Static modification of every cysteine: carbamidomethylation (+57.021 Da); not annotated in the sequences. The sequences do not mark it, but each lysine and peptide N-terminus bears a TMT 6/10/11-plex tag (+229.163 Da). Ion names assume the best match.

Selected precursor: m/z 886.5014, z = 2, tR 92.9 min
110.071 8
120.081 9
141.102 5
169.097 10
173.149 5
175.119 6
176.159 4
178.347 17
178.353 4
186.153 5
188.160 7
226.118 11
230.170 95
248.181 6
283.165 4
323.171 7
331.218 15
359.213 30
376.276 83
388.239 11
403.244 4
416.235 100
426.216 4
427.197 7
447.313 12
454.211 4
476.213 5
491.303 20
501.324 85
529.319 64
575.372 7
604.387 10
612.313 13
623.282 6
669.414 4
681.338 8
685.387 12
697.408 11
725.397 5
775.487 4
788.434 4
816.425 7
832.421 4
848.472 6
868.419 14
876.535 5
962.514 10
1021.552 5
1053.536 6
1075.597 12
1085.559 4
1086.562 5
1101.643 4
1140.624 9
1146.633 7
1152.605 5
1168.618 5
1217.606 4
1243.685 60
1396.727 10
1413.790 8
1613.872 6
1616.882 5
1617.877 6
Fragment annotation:
mz,ion
120.081,immonium F
141.102,int(PA-CO)
169.097,int(PA)
230.170,tag ion
331.218,a1
359.213,b1
376.276,y1
388.239,a2
416.235,b2
491.303,y2
501.324,a3
529.319,b3
604.387,y3
669.414,a5
697.408,b5
848.472,y5-NH3
962.514,y6
1021.552,b8
1075.597,y7
1140.624,a9
1146.633,y8
1168.618,b9
1243.685,y9
1396.727,b11
1413.790,y11
Top candidate: EGIPALD(-18.01)NFLDK
ID confidence: probable, 90%
Molecular formula: C76[13C]8H132N16[15N]2O23
Theoretical neutral mass: 1770.9922 Da
Precursor error: -2.2 ppm
Explained intensity: 73%
Bonds covered: 10 of 11
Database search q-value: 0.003
Observed mass: 1770.988 Da

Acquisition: The study's record names Homo sapiens and Mus musculus. Experimental condition: material: patient-derived xenograft tumor; clinical group: ER-positive breast cancer; fraction: 05. The proteins had been digested by trypsin. Setup: LTQ Orbitrap, HCD.